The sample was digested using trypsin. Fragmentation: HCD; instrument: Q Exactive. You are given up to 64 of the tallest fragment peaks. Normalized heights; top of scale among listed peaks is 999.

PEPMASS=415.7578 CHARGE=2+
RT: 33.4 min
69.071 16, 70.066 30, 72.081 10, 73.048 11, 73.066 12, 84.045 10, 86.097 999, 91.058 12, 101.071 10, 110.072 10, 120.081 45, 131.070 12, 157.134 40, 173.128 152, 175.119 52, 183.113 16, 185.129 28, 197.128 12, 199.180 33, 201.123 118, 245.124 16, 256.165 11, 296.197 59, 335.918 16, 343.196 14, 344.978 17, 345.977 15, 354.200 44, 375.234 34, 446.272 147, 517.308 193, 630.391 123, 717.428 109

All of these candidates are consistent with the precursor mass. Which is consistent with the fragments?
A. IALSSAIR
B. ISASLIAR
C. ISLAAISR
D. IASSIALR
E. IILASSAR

Pick C, ISLAAISR. Matches (b and y ions) = 4 for A, 4 for B, 7 for C, 3 for D and 2 for E.

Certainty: 0.99
Matched peaks: {"L/I immonium": 86.10, "y5": 517.31, "a2": 173.13, "y4": 446.27, "y6": 630.39, "b2": 201.12, "y7": 717.43, "b3-H2O": 296.20, "y1": 175.12, "internal LA-CO": 157.13, "y3": 375.23, "internal LA": 185.13, "y2-NH3": 245.12, "b2-H2O": 183.11, "internal SLAA": 343.20, "internal LAA": 256.17}